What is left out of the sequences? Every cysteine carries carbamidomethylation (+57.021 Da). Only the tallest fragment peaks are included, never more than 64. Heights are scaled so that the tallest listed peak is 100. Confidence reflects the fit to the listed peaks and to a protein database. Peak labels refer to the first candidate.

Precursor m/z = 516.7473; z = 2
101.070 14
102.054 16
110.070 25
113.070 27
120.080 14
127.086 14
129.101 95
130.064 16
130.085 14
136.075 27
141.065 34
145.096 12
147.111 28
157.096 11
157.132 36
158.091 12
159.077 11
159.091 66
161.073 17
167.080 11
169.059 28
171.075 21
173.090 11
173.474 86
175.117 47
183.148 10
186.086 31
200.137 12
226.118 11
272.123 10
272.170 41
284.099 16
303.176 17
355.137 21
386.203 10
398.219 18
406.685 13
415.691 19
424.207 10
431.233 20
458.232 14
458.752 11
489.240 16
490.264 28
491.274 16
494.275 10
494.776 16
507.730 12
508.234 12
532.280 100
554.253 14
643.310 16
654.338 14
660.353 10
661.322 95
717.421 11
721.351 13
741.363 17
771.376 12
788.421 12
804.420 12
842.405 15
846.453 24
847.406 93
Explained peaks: 101.070 imm Q | 102.054 imm E | 158.091 a2 | 159.091 imm W | 169.059 b2-NH3 | 175.117 y1 | 186.086 b2 | 303.176 y2 | 355.137 b3-NH3 | 415.691 y6-NH3²⁺ | 424.207 y6²⁺ | 431.233 y3 | 508.234 precursor-NH3²⁺ | 532.280 y4 | 643.310 y5-H2O | 661.322 y5 | 847.406 y6
Assignment: ANWETQQR
Probability correct: 0.99
Next best: none in contention
PTMs: none
Molecular formula: C43H65N15O15
Monoisotopic mass: 1031.4785 Da
Error: +1.5 ppm
Bonds covered: 6 of 7
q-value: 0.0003
Protein match: Septin (ROHU_036768, A0A498MM09)
Measured neutral mass: 1031.480 Da
Order taken from the database: A1-N2

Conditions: The sample was obtained from Labeo rohita. The peptides come from proteins digested with trypsin. For these measurements the instrument was Orbitrap Fusion and fragmentation was done by HCD.